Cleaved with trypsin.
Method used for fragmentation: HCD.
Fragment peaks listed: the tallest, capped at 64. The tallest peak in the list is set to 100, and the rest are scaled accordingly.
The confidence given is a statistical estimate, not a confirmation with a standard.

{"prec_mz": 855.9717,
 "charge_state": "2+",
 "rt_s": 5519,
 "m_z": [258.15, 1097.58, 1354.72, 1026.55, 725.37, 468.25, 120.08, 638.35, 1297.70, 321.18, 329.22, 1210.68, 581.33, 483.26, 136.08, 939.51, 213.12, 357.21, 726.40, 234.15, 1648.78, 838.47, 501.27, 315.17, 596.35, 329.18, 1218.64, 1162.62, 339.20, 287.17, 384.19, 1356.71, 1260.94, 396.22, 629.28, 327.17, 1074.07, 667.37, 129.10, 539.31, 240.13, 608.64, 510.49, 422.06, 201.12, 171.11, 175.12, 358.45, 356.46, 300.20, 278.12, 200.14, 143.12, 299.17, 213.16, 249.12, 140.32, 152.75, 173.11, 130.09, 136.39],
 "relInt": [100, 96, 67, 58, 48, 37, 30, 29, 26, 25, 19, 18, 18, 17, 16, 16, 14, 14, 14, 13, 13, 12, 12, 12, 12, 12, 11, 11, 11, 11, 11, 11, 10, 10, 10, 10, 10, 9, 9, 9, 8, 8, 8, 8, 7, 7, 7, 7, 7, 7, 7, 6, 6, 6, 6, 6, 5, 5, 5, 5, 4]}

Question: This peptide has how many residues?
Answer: The peptide has 18 residues.

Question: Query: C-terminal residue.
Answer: Lysine (K)

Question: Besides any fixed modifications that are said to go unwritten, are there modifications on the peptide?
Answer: No.

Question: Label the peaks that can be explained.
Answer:
mz,ion
120.08,imm(F)
129.10,y1-18
130.09,y1-17
143.12,int GL-28
171.11,int GL
201.12,int SI
213.16,int LV
234.15,y2
240.13,b3-18
258.15,b3
321.18,y3
329.18,int GSIA
329.22,a4
339.20,b4-18
357.21,b4
396.22,b5-18
468.25,y4
483.26,b6-18
501.27,b6
581.33,y5
596.35,b7-18
638.35,y6
667.37,b8-18
725.37,y7
838.47,y8
939.51,y9
1026.55,y10
1097.58,y11
1210.68,y12
1297.70,y13
1354.72,y14

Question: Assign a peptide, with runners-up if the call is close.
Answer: SGLVGSIASTISGLFSSK, near certain

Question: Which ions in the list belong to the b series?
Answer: b3, b4 and b6.

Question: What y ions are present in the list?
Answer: y2, y3, y4, y5, y6, y7, y8, y9, y10, y11, y12, y13 and y14.

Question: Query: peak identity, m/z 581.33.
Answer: The peak at m/z 581.33 comes from y5, that is, the last 5 residues (LFSSK), charge 1+.